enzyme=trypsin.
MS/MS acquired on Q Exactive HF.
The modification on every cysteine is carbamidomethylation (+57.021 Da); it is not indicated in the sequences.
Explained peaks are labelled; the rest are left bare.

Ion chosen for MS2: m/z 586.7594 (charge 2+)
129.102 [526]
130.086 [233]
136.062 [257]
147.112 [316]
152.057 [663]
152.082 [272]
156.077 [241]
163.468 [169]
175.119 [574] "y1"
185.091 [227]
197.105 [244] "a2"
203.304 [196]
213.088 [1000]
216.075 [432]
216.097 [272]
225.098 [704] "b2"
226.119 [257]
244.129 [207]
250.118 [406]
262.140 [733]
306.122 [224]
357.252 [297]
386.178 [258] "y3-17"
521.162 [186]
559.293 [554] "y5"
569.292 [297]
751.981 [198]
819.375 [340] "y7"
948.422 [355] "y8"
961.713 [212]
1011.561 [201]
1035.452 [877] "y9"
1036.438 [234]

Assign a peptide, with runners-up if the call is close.
HSEMEGVNNR, 99%

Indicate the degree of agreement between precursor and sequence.
+0.2 ppm, based on a calculated m/z of 586.7593.

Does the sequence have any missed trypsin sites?
Missed cleavages: none.

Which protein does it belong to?
Bifunctional protein GlmU (glmU, B4F0E9, Proteus mirabilis), residues 220 to 229.